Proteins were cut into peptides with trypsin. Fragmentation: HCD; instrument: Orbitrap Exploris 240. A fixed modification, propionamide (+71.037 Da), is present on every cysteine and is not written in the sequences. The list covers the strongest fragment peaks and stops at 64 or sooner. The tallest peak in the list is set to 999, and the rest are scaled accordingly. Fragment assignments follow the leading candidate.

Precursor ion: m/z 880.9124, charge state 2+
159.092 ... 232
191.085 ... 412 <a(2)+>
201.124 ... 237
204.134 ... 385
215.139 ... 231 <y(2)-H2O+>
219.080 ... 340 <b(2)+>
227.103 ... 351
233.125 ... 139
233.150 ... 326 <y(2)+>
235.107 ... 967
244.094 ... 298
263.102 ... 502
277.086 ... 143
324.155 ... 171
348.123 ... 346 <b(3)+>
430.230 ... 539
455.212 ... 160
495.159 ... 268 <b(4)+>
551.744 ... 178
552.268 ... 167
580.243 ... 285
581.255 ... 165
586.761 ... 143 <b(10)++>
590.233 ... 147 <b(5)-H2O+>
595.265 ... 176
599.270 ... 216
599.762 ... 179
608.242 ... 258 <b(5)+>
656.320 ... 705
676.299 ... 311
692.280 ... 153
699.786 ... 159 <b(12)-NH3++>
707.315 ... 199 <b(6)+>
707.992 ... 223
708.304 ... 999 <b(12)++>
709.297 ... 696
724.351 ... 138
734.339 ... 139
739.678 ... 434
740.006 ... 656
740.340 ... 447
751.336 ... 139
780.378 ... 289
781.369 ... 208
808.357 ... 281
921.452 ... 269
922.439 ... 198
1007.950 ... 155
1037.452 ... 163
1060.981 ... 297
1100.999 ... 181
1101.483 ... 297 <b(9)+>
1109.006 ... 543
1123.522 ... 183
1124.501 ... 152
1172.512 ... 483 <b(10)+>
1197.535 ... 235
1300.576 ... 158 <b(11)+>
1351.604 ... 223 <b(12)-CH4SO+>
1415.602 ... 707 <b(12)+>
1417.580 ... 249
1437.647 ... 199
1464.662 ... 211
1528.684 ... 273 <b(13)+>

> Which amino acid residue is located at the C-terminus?
It is threonine (T).

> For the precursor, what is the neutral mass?
The neutral mass is 1759.810 Da, from (m/z − 1.00728) × 2.

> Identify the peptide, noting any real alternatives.
* SMEM[Oxidation]LVEHQAQDILT (99%)